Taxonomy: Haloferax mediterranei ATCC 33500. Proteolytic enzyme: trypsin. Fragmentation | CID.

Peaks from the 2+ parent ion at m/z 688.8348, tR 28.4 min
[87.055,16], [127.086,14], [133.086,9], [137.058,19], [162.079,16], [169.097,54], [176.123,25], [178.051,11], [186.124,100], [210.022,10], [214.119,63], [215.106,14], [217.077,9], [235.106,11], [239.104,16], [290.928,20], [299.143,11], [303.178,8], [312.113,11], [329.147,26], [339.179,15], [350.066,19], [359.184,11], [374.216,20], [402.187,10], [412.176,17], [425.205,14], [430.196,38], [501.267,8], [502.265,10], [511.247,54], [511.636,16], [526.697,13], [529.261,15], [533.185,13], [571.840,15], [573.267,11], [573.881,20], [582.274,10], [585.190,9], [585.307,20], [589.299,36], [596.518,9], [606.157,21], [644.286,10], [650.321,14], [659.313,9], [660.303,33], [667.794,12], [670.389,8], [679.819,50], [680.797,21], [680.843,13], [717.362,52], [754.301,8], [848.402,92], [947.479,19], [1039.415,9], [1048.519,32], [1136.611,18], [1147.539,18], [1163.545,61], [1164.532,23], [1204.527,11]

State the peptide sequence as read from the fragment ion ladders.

Neutral mass 1375.655 Da (precursor m/z 688.8348, 2+).

Reading from the C-terminal end, the y series starts at water plus a proton (19.018):
y2 303.178: +284.160 = perhaps Q + R (order unknown)
y3 374.216: +71.038 = A
y4 502.265: +128.049 = Q
y5 589.299: +87.034 = S
y6 717.362: +128.063 = Q
y7 848.402: +131.040 = M
y8 947.479: +99.077 = V
y9 1048.519: +101.040 = T
y10 1163.545: +115.026 = D
How far from the last y ion to MH+? 213.12 = perhaps G + R, or N + V (order unknown)

b series from the N-terminal end, starting value H+ (1.007):
b2 214.119: +213.112 = perhaps G + R, or N + V (order unknown)
b3 329.147: +115.028 = D
b4 430.196: +101.049 = T
b5 529.261: +99.065 = V
b6 660.303: +131.042 = M

Putting the steps together: <gap 213.112>DTVMQSQA<gap 284.160>. This is not a full sequence.

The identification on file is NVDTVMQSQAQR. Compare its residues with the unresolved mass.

213.112 = NV (calculated 213.111)
284.160 = QR (calculated 284.160)
The peptide's calculated mass is 1375.651 Da.

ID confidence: 0.99
Marked peaks: [(87.055, "a1"), (186.124, "a2"), (214.119, "b2"), (303.178, "y2"), (312.113, "b3-17"), (329.147, "b3"), (359.184, "y6^2"), (374.216, "y3"), (412.176, "b4-18"), (430.196, "b4"), (501.267, "a5"), (502.265, "y4"), (511.247, "b5-18"), (529.261, "b5"), (573.267, "y10-18^2"), (582.274, "y10^2"), (589.299, "y5"), (660.303, "b6"), (679.819, "precursor-18^2"), (717.362, "y6"), (848.402, "y7"), (947.479, "y8"), (1048.519, "y9"), (1163.545, "y10")]